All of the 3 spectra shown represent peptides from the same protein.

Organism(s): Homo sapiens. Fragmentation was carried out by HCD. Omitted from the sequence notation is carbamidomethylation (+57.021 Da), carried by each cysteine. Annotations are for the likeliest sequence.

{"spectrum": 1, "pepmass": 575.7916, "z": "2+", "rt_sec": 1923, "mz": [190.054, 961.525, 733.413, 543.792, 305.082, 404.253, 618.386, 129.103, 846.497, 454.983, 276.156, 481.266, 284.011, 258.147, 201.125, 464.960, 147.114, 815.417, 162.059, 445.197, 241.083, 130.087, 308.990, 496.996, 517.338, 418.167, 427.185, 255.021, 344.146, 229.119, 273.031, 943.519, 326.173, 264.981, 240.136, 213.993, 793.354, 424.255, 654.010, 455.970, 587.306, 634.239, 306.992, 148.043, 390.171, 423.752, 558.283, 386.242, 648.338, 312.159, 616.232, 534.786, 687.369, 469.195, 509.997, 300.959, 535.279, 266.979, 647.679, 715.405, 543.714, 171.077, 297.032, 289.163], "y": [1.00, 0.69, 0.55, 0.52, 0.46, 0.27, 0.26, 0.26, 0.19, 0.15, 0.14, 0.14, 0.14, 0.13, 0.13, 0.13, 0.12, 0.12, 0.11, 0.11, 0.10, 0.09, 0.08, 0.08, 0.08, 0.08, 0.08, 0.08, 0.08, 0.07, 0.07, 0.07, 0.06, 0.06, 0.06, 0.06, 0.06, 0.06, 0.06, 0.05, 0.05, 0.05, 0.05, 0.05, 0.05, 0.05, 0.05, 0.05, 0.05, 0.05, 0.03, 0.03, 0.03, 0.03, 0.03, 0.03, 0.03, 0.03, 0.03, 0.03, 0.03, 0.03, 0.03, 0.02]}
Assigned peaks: {"b1": 190.054, "y8": 961.525, "y6": 733.413, "p-CH4SO++": 543.792, "b2": 305.082, "y3": 404.253, "y5": 618.386, "y1-H2O": 129.103, "y7": 846.497, "y2": 276.156, "y8++": 481.266, "y2-H2O": 258.147, "int. DL-CO": 201.125, "y1": 147.114, "a1": 162.059, "int. DLDT": 445.197, "b2-CH4SO": 241.083, "y1-NH3": 130.087, "y4": 517.338, "b3": 418.167, "int. DLD": 344.146, "int. DL": 229.119, "y8-H2O": 943.519, "b5": 634.239, "a3": 390.171, "y7++": 423.752, "y3-H2O": 386.242, "b5-H2O": 616.232, "b4-CH4SO": 469.195, "y6-H2O": 715.405}
Match: (ac)-M(ox)DLDTIKEK - 99%

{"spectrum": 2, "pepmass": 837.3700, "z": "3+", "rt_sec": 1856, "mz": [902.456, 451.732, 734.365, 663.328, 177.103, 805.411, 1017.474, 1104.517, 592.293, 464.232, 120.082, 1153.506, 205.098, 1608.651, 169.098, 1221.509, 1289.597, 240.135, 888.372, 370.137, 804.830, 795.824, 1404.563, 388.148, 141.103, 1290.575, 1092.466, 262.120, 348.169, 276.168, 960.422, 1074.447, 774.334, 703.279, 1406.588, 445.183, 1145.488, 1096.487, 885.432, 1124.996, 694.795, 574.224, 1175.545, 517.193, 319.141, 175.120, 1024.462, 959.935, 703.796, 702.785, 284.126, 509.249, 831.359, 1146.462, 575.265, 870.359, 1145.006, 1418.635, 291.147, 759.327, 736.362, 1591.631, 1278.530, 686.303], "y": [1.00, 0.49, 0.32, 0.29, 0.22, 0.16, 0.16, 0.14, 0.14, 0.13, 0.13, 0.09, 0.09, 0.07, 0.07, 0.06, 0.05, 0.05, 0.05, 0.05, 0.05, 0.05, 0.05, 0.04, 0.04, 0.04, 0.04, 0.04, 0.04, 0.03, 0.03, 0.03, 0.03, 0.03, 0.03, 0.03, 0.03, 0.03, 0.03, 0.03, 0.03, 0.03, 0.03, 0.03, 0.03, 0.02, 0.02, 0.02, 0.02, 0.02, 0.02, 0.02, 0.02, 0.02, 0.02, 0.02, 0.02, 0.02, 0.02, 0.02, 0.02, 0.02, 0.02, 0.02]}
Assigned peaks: {"y9": 902.456, "y9++": 451.732, "y7": 734.365, "y6": 663.328, "a2": 177.103, "y10": 1017.474, "y11": 1104.517, "y5": 592.293, "y4": 464.232, "imm(F)": 120.082, "y24++": 1153.506, "b2": 205.098, "b17": 1608.651, "int. PA": 169.098, "b12": 1221.509, "y14": 1289.597, "int. PAA": 240.135, "b17++": 804.830, "b17-H2O++": 795.824, "int. PA-CO": 141.103, "b11": 1092.466, "b3": 262.120, "y2": 276.168, "b11-H2O": 1074.447, "b8-H2O": 703.279, "b15": 1406.588, "b6-H2O": 445.183, "y22++": 1096.487, "y9-NH3": 885.432, "y23++": 1124.996, "b15-H2O++": 694.795, "b7-H2O": 574.224, "y12": 1175.545, "b4": 319.141, "y1": 175.120, "y20++": 1024.462, "y19++": 959.935, "b15++": 703.796, "int. DPA": 284.126, "y10++": 509.249, "y5-NH3": 575.265, "y15": 1418.635, "a4": 291.147, "b17-NH3": 1591.631, "b13": 1278.530}
Match: GFGGGSEENKEEGGASDPAAAQGMTR - 99%

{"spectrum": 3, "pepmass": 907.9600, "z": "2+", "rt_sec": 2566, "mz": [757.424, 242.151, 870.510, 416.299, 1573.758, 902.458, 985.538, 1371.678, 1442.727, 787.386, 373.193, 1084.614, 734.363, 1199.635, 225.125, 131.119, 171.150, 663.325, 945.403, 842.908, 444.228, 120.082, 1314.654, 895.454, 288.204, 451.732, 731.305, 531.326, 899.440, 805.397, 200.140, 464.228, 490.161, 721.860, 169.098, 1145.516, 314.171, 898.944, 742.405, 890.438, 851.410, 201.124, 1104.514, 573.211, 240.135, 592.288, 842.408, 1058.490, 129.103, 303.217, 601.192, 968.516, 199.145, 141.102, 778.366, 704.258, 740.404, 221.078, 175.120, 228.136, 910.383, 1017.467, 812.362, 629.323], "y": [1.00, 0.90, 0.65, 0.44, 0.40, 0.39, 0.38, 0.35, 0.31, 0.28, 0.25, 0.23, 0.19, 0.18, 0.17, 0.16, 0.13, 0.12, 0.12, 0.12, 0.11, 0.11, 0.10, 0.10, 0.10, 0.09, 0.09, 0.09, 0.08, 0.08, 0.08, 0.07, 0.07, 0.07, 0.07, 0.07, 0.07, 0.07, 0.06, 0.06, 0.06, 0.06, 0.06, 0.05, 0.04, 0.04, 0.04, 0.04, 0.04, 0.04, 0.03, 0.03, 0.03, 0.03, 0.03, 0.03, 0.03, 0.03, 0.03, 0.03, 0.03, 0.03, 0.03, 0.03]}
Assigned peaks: {"y6": 757.424, "b2": 242.151, "y7": 870.510, "y3": 416.299, "y14": 1573.758, "y8": 985.538, "y12": 1371.678, "y13": 1442.727, "y14++": 787.386, "b3": 373.193, "y9": 1084.614, "y10": 1199.635, "b2-NH3": 225.125, "b9": 945.403, "y15-NH3++": 842.908, "b4": 444.228, "y11": 1314.654, "b7": 731.305, "y4": 531.326, "p-NH3++": 899.440, "y13++": 721.860, "p-H2O++": 898.944, "y15++": 851.410, "y15-H2O++": 842.408, "b10": 1058.490, "y1-H2O": 129.103, "y2": 303.217, "y8-NH3": 968.516, "y6-NH3": 740.404, "b8-H2O": 812.362}
Match: IQMAGDDVDLPEDLRK - 99%
Another precursor seems to contribute: SMISNQVKNLGFGGGSEENKEEGGASDPAAAQGMTR, 4+, precursor 906.93. Ions: y1 175.120, y4 464.228, y5 592.288, y6 663.325, y7 734.363, y9 902.458, y11 1104.514

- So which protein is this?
  Complexin-4 (CPLX4, Q7Z7G2).

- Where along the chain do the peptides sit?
  GFGGGSEENKEEGGASDPAAAQGMTR (17-42), IQMAGDDVDLPEDLRK (93-108), MDLDTIKEK (133-141).

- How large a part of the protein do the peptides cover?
  Residues covered: 51; residues in the protein: 160; coverage: 32%.